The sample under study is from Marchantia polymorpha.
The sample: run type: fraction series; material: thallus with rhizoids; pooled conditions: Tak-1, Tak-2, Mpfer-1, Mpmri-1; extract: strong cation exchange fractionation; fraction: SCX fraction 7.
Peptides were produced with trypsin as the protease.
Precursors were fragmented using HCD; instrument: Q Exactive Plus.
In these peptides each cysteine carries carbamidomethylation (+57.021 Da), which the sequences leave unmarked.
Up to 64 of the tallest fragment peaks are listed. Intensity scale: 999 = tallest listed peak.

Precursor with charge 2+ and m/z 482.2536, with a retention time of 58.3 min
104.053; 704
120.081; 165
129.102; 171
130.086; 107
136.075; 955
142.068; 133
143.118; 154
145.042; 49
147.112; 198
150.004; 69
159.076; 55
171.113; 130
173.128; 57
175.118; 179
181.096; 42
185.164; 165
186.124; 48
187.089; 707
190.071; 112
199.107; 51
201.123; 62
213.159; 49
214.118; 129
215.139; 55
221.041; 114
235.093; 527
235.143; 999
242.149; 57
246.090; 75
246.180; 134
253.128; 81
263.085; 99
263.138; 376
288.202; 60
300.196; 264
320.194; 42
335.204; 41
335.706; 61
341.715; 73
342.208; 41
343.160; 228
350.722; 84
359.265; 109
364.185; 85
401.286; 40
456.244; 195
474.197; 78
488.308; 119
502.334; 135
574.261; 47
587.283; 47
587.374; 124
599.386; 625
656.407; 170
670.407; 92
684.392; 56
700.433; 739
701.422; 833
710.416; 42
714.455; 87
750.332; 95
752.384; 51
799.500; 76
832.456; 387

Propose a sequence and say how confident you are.
MMNVEIVK [high, 99%]

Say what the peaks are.
imm(M) = 104.053, y(1)-H2O = 129.102, y(1)-NH3 = 130.086, y(1) = 147.112, a(2) = 235.093, y(2) = 246.180, b(2) = 263.085, y(6)-H2O++ = 342.208, internal NVE = 343.160, y(3) = 359.265, internal NVEI = 456.244, internal MNVE = 474.197, y(4) = 488.308, y(5) = 587.374, y(6)-NH3 = 684.392, y(6) = 701.422, y(7) = 832.456
Likely also present: YVTPTIIR/2 at m/z 481.79, with y(1) = 175.118, b(2) = 263.138, y(2) = 288.202, b(3) = 364.185, y(3) = 401.286, y(4) = 502.334, y(5) = 599.386, y(6) = 700.433, y(7) = 799.500